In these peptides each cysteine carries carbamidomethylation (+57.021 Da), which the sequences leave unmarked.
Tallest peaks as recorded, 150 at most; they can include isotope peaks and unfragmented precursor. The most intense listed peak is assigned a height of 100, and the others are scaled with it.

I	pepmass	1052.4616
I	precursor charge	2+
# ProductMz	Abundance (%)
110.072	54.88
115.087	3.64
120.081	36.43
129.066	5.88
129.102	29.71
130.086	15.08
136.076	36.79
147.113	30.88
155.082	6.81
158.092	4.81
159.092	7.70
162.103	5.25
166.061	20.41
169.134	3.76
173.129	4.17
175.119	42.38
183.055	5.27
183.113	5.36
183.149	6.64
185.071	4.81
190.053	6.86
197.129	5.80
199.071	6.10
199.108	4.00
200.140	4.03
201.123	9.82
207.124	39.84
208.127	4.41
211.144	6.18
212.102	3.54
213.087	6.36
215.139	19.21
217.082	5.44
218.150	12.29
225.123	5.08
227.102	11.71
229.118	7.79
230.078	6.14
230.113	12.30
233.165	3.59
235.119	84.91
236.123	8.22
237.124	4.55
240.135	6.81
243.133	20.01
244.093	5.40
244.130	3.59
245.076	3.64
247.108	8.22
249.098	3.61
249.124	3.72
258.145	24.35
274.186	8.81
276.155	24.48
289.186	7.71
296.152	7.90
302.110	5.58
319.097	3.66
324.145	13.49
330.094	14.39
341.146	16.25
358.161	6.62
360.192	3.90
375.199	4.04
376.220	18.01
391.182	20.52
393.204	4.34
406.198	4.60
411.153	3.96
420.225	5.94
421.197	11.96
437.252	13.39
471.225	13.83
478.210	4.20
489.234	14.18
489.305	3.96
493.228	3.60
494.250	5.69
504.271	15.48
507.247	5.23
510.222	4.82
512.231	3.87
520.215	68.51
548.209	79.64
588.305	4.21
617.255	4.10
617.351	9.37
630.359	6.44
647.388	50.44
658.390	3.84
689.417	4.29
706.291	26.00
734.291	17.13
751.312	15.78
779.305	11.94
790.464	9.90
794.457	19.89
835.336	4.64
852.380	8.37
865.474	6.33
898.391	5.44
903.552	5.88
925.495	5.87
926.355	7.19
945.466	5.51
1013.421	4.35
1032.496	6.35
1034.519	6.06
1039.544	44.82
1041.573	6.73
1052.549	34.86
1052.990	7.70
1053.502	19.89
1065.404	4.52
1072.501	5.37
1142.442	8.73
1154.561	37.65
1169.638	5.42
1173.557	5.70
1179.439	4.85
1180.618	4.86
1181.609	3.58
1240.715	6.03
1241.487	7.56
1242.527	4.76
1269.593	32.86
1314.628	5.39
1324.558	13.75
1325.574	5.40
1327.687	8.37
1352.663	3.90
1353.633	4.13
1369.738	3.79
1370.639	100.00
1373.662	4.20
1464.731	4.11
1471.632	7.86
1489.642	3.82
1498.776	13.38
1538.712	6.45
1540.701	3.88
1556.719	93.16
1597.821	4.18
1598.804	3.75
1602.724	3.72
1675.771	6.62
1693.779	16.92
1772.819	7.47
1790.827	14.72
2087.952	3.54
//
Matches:
1) [Gln->pyro-Glu]-QSDPHWTDDNMFPIYVR (very strong, 99%)
Precursor mass error: -3.3 ppm
Labelled peaks: 175.119 y1 +R, 274.186 y2 +V, 437.252 y3 +Y, 647.388 y5 +PI, 794.457 y6 +F, 925.495 y7 +M, 1039.544 y8 +N, 1154.561 y9 +D, 1269.593 y10 +D, 1370.639 y11 +T, 1556.719 y12 +W, 1693.779 y13 +H, 1790.827 y14 +P, 199.071 b2 +[Gln->pyro-Glu]-QS, 411.153 b4 +DP, 548.209 b5 +H, 734.291 b6 +W, 835.336 b7 +T, 1179.439 b10 +DDN, 158.092 y1-NH3, 420.225 y3-NH3, 630.359 y5-NH3, 1538.712 y12-H2O, 1675.771 y13-H2O, 1772.819 y14-H2O, 520.215 a5, 706.291 a6, 183.149 internal PI-CO, 207.124 internal PH-CO, 211.144 internal PI, 213.087 internal DP, 217.082 internal TD, 230.078 internal DN, 235.119 internal PH, 296.152 internal HW-CO, 324.145 internal HW, 376.220 internal IYV, 421.197 internal PHW, 110.072 imm(H), 120.081 imm(F), 136.076 imm(Y), 159.092 imm(W), 208.127 internal PH-CO M+1, 236.123 internal PH M+1

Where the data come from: The study covers Spodoptera frugiperda and Trichoplusia ni. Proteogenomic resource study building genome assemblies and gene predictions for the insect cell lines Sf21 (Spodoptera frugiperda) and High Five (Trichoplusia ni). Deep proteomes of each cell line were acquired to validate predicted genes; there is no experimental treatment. Enzyme: trypsin. These are deconvoluted peaks, so an ion of higher charge, the precursor included, can appear at its 1+ m/z.